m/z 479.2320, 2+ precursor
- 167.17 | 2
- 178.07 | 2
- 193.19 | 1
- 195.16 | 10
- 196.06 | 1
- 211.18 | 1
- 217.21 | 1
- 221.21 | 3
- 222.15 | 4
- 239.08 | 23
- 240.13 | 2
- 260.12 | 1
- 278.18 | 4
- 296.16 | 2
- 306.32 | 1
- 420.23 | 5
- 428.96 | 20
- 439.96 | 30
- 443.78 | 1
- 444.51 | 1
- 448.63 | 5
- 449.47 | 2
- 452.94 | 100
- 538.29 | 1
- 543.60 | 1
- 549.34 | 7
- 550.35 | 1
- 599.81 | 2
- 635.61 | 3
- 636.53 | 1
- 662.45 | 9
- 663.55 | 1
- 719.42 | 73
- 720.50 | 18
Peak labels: y3 = 420.23, y4 = 549.34, y5 = 662.45, y6 = 719.42, y7++ = 428.96, b2 = 239.08, b3 = 296.16, b5 = 538.29, b2-H2O = 221.21, b2-NH3 = 222.15, b3-H2O = 278.18, y4 M+1 = 550.35, y5 M+1 = 663.55, y6 M+1 = 720.50
Possible sequences:
  THGLENMR, confident
Modifications: none | Calculated monoisotopic mass: 956.4498 Da | Precursor mass error: -0.4 ppm | Bonds covered: 5 of 7 | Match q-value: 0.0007 | Protein: Teichoic acid poly(glycerol phosphate) polymerase (tagF, P13485) | Taxon: Bacillus subtilis

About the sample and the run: Source species: Bacillus subtilis subsp. subtilis str. 168. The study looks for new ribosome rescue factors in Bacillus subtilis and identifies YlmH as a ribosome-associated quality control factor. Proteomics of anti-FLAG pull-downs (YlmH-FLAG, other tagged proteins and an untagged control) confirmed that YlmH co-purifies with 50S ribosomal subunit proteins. Protease: trypsin. Run on Q Exactive Plus. Fragment tolerance: 0.5 m/z.